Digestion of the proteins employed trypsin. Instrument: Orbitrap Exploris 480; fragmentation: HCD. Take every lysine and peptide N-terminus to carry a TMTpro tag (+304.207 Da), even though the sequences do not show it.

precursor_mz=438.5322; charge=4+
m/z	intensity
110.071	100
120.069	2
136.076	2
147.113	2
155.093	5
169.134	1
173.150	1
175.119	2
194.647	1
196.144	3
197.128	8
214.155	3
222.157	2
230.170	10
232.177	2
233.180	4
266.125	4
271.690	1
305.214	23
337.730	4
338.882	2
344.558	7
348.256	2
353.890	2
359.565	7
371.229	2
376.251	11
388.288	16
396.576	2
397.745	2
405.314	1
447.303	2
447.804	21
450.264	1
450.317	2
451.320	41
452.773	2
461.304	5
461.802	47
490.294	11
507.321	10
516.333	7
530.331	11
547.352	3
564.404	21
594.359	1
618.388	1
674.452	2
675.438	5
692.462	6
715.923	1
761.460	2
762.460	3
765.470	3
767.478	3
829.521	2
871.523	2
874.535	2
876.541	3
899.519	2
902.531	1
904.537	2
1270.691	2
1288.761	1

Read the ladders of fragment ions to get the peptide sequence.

The neutral mass calculated from the precursor m/z 438.5322 and charge 4+ is 1750.100 Da.

y series read C-terminus first; origin at water plus a proton (19.018):
y1 451.320: +432.302 = K(+304.21)
y2 564.404: +113.084 = L/I
y3 692.462: +128.058 = Q
y4 829.521: +137.059 = H
Gap from the last y ion to MH+: 921.59 = a stretch of undetermined residues

b ladder as read from the N-terminus, with a proton (1.007) as the base:
b1 376.251: +375.244 = A with the terminal +304.21
b2 490.294: +114.043 = N

From b 490.294, y 829.521 and the neutral mass: 432.30 = K(+304.21)

The peptide comes out as ANKHQIK, calculated mass 1750.104 Da. The ladders do not distinguish L from I.

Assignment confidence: confident
Fragment ions:
y1 +K: 451.320
y2 +I: 564.404
y3 +Q: 692.462
y4 +H: 829.521
b1 +A: 376.251
b2 +N: 490.294
b3^2 +K: 461.802
b4^2 +H: 530.331
b4^3: 353.890
b5^2 +Q: 594.359
b5^3: 396.576
y3-H2O: 674.452
y3-NH3: 675.438
a1: 348.256
int. HQ: 266.125
int. NK: 547.352
imm(H): 110.071
cleaved tag: 305.214